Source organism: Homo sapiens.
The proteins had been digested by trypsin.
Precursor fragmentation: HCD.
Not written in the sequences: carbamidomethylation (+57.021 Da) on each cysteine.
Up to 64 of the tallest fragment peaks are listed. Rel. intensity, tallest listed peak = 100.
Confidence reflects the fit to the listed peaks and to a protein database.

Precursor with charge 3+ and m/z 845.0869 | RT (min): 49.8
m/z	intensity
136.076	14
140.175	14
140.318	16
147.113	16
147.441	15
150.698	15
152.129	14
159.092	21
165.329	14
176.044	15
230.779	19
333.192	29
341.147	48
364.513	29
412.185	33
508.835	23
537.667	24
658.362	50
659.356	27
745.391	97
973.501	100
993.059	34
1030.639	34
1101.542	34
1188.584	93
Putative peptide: LASYWAQPQDALSQEVSPEVWK with an M+1 precursor
Conf.: fairly high, 90%
Mods: none; Calculated monoisotopic mass: 2531.2333 Da; Bond coverage: 7 of 21; Protein: Acylglycerol kinase, mitochondrial (AGK, Q53H12); Position in protein: 283-304; Organism: Homo sapiens; Precursor neutral mass: 2532.239 Da (M+1 peak)
Fragment annotation:
m/z 147.113: y1
m/z 333.192: y2
m/z 658.362: y5
m/z 745.391: y6
m/z 973.501: y8
m/z 1101.542: y9
m/z 1188.584: y10
m/z 341.147: internal-PQD
m/z 412.185: internal-PQDA
m/z 136.076: Y immonium
m/z 159.092: W immonium